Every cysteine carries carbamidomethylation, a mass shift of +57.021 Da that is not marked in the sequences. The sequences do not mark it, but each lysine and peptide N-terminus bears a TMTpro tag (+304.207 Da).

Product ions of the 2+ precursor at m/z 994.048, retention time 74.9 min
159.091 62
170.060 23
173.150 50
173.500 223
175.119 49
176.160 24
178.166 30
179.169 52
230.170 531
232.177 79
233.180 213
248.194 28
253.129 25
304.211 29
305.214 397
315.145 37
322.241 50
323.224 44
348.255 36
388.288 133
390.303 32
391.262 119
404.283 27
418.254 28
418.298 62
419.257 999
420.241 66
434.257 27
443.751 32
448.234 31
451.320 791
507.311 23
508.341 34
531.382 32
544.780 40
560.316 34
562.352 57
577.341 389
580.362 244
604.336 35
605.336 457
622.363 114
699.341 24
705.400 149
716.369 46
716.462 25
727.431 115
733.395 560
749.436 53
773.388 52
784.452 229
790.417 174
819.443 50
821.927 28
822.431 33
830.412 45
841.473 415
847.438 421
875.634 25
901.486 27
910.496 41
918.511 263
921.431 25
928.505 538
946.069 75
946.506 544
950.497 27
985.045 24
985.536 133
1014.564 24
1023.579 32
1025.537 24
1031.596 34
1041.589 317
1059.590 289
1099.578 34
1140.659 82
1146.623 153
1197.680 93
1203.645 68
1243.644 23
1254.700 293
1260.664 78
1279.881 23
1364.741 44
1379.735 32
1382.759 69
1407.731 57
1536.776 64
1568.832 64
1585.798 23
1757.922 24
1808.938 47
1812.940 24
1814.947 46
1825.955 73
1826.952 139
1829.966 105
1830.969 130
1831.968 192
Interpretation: NWQGGVLSGGFEK
Conf.: 99%
PTMs: only the fixed ones | Molecular formula: C78[13C]14H141N19[15N]4O25 | Monoisotopic mass: 1986.0820 Da | Cleavages seen: 12 of 12 | Taxon: Rattus norvegicus
Peak labels: y1 451.320, y2 580.362, y3 727.431, y4 784.452, y5 841.473, y6 928.505, y7 1041.589, y8 1140.659, y9 1197.680, y10 1254.700, y11 1382.759, y12 1568.832, b1 419.257, b2 605.336, b3 733.395, b4 790.417, b5 847.438, b6 946.506, b7 1059.590, b8 1146.623, b9 1203.645, b10 1260.664, b11 1407.731, b12 1536.776, y2-H2O 562.352, y6-H2O 910.496, y7-H2O 1023.579, y11-H2O 1364.741, b3-NH3 716.369, b4-NH3 773.388, b5-NH3 830.412, b10-NH3 1243.644, a1 391.262, a2 577.341, a3 705.400, a5 819.443, a6 918.511, a7 1031.596, a11 1379.735, p-H2O(2+) 985.045, p-NH3(2+) 985.536, internal WQ 315.145, Imm-W 159.091, intact tag 305.214

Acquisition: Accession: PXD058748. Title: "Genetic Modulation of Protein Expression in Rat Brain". The specimen is from Rattus norvegicus. Brain proteomes of two parental rat strains and 29 HXB/BXH recombinant inbred strains were profiled by TMT-based proteomics to map genetic regulation of protein expression. Runs are fractions of pooled TMT-labelled samples, so individual strains are mixed within each run. Experimental condition: material: whole brain. Protein digestion was performed with trypsin. The instrument was Orbitrap Fusion, and the fragmentation method was HCD.